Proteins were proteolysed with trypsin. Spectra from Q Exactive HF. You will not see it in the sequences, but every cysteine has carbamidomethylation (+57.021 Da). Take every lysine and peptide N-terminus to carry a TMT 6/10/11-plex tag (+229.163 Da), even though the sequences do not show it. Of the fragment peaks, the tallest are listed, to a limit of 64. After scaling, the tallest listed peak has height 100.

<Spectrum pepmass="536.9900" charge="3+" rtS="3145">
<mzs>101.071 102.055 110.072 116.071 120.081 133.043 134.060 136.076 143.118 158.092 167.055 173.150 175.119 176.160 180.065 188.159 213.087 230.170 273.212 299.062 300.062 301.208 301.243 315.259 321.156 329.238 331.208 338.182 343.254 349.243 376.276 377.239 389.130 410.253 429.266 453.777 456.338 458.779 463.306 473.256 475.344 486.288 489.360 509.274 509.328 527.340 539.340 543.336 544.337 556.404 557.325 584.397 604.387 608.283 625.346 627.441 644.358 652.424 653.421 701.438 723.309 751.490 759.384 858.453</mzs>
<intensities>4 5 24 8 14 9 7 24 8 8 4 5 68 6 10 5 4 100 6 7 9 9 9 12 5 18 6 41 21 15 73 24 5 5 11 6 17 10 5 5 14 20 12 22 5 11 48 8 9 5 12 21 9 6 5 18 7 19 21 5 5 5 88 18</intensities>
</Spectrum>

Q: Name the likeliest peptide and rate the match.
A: AQGASDVVLYK (0.90)

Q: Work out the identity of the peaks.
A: 376.276 y1, 539.340 y2, 652.424 y3, 751.490 y4, 301.208 b1, 429.266 b2, 486.288 b3, 557.325 b4, 644.358 b5, 759.384 b6, 858.453 b7, 273.212 a1, 101.071 Imm-Q, 136.076 Imm-Y, 230.170 cleaved tag

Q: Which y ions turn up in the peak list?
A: y1, y2, y3 and y4.

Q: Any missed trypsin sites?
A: None.